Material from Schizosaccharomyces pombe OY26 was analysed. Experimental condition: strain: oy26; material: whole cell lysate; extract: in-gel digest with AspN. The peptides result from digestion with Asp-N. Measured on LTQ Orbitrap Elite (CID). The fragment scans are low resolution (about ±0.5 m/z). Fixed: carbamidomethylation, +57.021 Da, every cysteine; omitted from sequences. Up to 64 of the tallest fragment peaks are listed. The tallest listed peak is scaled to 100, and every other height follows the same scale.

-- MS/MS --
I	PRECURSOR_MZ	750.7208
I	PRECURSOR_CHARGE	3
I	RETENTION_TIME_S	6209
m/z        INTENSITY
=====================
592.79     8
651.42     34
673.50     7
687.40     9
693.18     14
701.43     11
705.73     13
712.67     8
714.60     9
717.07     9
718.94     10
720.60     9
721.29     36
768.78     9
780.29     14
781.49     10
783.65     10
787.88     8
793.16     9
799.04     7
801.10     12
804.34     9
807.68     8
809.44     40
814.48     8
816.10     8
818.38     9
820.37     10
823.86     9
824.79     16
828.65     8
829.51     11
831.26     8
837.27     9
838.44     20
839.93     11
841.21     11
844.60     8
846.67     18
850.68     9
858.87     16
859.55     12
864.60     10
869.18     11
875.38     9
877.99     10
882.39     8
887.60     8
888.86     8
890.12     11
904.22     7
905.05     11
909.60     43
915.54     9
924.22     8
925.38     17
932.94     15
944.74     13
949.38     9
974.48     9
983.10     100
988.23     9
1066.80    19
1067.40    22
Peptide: DGIFTVCGVPDDKIRTISSAV
Confidence in the match: very strong
Mods: only the fixed ones; Cleavages seen: 8 of 20; Protein: Histidine--tRNA ligase, mitochondrial (hts1, O43011); Position in protein: 251-271; Protein's organism: Schizosaccharomyces pombe; Precursor neutral mass: 2249.141 Da; Residues whose order the peaks leave open: G2-I3, T5-V6, C7-V9, P10-K13, I14-I17, S19-V21
Annotation:
ion	m/z
y12(2+)	651.42
y20(3+)	712.67
y15(2+)	809.44
y8	846.67
y17(2+)	909.60
b17(2+)	944.74
b9	949.38
y18(2+)	983.10
b18(2+)	988.23